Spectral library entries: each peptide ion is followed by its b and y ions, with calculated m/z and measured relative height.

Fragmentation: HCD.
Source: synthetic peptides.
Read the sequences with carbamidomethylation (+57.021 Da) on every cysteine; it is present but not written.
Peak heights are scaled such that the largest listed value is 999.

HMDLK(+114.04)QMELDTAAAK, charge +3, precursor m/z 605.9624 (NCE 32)
[147.113,390] "y1"
[218.150,310] "y2"
[269.107,519] "b2"
[289.187,270] "y3"
[360.224,240] "y4"
[370.181,210] "b5++"
[384.134,470] "b3"
[434.211,190] "b6++"
[461.272,490] "y5"
[497.218,679] "b4"
[499.731,110] "b7++"
[564.252,80] "b8++"
[576.299,719] "y6"
[678.308,40] "b10++"
[689.383,999] "y7"
[739.356,320] "b5"
[818.425,919] "y8"
[867.414,180] "b6"
[949.466,749] "y9"
[998.455,70] "b7"
[1077.525,190] "y10"
[1127.497,50] "b8"

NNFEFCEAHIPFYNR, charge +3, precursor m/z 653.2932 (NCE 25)
[175.119,50] "y1"
[229.093,400] "b2"
[348.677,70] "y5++"
[376.162,130] "b3"
[473.748,20] "y7++"
[505.204,60] "b4"
[573.788,60] "y9++"
[575.225,20] "b9++"
[599.294,20] "y4"
[696.346,869] "y5"
[727.338,849] "y11++"
[791.859,739] "y12++"
[809.430,110] "y6"
[865.393,999] "y13++"
[922.415,80] "y14++"
[946.489,60] "y7"

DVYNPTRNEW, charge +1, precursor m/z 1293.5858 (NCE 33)
[215.103,60] "b2"
[378.166,90] "b3"
[492.209,110] "b4"
[589.262,30] "b5"
[604.284,100] "y4"
[690.309,20] "b6"
[705.331,20] "y5"
[802.384,340] "y6"
[846.410,240] "b7"
[916.427,90] "y7"
[960.453,120] "b8"
[1079.490,70] "y8"
[1089.496,400] "b9"
[1178.559,999] "y9"

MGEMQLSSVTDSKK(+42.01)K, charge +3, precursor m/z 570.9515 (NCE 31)
[147.113,250] "y1"
[189.069,300] "b2"
[266.676,50] "y4++"
[317.218,170] "y2"
[318.112,500] "b3"
[374.714,130] "y6++"
[445.313,50] "y3"
[467.764,70] "y8++"
[511.280,240] "y9++"
[532.345,220] "y4"
[567.822,320] "y10++"
[577.211,50] "b5"
[631.851,290] "y11++"
[647.372,220] "y5"
[697.371,380] "y12++"
[748.420,659] "y6"
[761.893,200] "y13++"
[790.403,999] "y14++"
[847.488,180] "y7"
[934.520,330] "y8"
[1021.552,589] "y9"
[1134.636,360] "y10"

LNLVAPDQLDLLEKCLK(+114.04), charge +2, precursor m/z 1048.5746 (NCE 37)
[228.134,999] "b2"
[261.156,150] "y1"
[341.218,430] "b3"
[374.240,80] "y2"
[440.287,40] "b4"
[511.324,30] "b5"
[534.270,90] "y3"
[662.365,200] "y4"
[791.408,100] "y5"
[793.416,10] "y12++"
[904.492,90] "y6"
[1017.576,60] "y7"
[1132.603,60] "y8"
[1245.687,20] "y9"
[1585.825,80] "y12"
[1656.863,20] "y13"